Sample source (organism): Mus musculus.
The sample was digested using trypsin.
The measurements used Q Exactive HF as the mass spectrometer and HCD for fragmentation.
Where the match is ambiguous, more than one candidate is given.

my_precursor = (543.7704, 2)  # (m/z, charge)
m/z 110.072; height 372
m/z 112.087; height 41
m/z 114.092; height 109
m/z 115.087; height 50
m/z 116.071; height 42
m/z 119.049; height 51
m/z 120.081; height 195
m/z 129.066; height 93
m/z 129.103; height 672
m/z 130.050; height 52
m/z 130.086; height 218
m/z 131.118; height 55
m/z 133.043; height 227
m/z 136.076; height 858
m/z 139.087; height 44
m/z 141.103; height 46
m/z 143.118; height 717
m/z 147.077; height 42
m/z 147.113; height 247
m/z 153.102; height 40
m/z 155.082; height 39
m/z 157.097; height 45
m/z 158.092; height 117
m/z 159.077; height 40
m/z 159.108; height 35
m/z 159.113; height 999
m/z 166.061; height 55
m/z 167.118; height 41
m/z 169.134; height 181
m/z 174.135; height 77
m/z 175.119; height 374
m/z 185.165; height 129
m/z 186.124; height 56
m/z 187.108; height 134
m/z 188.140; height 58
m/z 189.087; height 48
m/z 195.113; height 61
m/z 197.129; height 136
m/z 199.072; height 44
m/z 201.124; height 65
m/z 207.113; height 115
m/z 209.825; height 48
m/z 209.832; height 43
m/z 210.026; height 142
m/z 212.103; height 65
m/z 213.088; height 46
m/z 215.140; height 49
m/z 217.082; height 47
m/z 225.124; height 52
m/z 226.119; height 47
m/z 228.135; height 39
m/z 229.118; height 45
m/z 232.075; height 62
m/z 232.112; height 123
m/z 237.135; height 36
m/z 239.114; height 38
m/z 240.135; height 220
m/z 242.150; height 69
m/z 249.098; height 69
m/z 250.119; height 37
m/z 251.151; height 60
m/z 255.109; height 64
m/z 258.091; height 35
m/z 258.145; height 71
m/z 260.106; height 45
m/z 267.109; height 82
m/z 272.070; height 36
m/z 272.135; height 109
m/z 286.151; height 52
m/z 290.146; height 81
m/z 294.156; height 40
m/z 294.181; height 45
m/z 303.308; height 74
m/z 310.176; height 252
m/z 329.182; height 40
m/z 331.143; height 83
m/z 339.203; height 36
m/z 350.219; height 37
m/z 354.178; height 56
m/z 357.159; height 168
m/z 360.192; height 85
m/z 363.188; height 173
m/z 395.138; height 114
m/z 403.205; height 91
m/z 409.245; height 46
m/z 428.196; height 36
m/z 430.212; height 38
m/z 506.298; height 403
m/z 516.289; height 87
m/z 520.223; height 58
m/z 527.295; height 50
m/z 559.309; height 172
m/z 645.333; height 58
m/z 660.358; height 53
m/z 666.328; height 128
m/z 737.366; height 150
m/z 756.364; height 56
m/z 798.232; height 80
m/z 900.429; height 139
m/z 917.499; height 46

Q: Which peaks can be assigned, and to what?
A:
y1	147.113
y2	310.176
y3	409.245
y4	506.298
y5	666.328
y6	737.366
y7	900.429
b2	187.108
y1-H2O	129.103
y1-NH3	130.086
a2	159.113
internal-C[Carbamidomethyl]PV	357.159
internal-PVY	360.192
internal-YAC[Carbamidomethyl]	395.138
internal-AC[Carbamidomethyl]PV	428.196
internal-C[Carbamidomethyl]PVY	520.223
C(cam) immonium	133.043
Y immonium	136.076

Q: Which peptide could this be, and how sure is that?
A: SVYAC[Carbamidomethyl]PVYK [very high]

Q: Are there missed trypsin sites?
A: Zero missed sites.

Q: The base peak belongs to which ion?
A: m/z 159.113 is assigned as a2, that is, the first 2 residues (SV), charge 1+, minus CO.

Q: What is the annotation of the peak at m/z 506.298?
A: m/z 506.298 = y4; the last 4 residues (PVYK), charge 1+.